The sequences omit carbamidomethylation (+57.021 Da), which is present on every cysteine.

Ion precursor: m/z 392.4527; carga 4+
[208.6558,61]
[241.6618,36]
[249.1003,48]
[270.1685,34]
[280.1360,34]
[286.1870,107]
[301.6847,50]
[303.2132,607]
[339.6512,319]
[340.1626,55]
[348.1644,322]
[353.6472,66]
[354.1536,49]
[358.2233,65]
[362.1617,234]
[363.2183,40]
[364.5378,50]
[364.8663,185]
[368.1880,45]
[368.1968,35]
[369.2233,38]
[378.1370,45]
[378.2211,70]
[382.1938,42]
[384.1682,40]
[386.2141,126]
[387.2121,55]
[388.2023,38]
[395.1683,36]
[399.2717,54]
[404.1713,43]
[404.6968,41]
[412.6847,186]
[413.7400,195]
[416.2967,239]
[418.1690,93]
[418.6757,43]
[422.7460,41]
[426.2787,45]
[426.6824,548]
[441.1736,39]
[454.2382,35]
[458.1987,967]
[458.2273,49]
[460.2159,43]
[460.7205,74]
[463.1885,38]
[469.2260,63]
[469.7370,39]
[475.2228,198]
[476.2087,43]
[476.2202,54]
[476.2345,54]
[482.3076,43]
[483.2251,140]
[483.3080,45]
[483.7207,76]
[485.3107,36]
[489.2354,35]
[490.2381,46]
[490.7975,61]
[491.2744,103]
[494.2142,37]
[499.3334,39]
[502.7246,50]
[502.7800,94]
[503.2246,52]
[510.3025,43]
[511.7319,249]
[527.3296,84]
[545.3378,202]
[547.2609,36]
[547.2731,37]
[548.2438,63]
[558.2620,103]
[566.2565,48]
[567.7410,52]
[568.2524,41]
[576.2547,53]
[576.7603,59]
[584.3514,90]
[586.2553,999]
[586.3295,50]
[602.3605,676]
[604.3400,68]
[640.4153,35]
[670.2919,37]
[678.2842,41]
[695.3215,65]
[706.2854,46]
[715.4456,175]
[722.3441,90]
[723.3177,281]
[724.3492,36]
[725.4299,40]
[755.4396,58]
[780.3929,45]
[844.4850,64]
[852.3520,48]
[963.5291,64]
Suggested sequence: ARDDQHELGELKR (confidence 99%)
Formula: C64H107N23O23
Precursor mass error: -5.9 ppm
Matched intensity: 64%
Neutral mass: 1565.782 Da
Order taken from the database: A1-D4, K12-R13
Peak assignments:
* 586.2553 = b5
* 458.1987 = b4
* 602.3605 = y5
* 303.2132 = y2
* 426.6824 = b7²⁺
* 723.3177 = b6
* 511.7319 = b9²⁺
* 416.2967 = y3
* 362.1617 = b6²⁺
* 545.3378 = y4
* 413.7400 = y7-H2O²⁺
* 715.4456 = y6
* 483.2251 = b8²⁺
* 286.1870 = y2-NH3
* 558.2620 = a5
* 491.2744 = y8²⁺
* 418.1690 = b7-NH3²⁺
* 584.3514 = y5-H2O
* 527.3296 = y4-H2O
* 353.6472 = b6-NH3²⁺
* 695.3215 = a6
* 358.2233 = y6²⁺
* 963.5291 = y8-H2O
* 844.4850 = y7
* 208.6558 = y3²⁺
* 576.7603 = b10²⁺ isotope
* 399.2717 = y3-NH3
* 576.2547 = b10²⁺
* 503.2246 = b9-NH3²⁺
* 567.7410 = b10-NH3²⁺
* 301.6847 = y5²⁺
* 502.7246 = b9-H2O²⁺
* 852.3520 = b7
* 706.2854 = b6-NH3
* 568.2524 = b5-H2O
* 422.7460 = y7²⁺
* 441.1736 = b4-NH3
* 388.2023 = parent-NH3⁴⁺
* 395.1683 = internal QHE

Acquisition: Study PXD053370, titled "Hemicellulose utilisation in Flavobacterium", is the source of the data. The sample material stems from Flavobacterium sp. F52. Digestion was done with trypsin. Measured on Orbitrap Fusion.